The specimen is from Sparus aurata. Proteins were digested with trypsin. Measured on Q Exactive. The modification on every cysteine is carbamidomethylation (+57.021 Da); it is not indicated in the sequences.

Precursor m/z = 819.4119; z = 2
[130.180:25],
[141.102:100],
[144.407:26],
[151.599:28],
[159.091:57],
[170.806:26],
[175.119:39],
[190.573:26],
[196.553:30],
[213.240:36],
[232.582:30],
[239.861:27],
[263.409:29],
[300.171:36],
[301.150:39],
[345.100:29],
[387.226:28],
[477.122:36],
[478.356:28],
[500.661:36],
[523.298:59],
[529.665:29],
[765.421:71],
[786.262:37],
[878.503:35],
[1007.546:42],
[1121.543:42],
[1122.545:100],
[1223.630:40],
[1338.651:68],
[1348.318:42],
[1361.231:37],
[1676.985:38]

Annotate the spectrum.
m/z 175.119: y1 +R
m/z 523.298: y4 +GYK
m/z 765.421: y6 +LE
m/z 878.503: y7 +L
m/z 1007.546: y8 +E
m/z 1223.630: y10 +SE
m/z 1338.651: y11 +D
m/z 300.171: b2 +IW
m/z 159.091: immonium W

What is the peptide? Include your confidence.
IWDSEELLEGYKR
Conf.: 99%

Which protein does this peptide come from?
Asparagine--tRNA ligase, cytoplasmic (NARS1, A0A671V220), residues 508 to 520.

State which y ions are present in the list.
y1, y4, y6, y7, y8, y10 and y11.

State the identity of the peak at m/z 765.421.
Ion y6 is the peak at m/z 765.421: the last 6 residues (LEGYKR), charge 1+.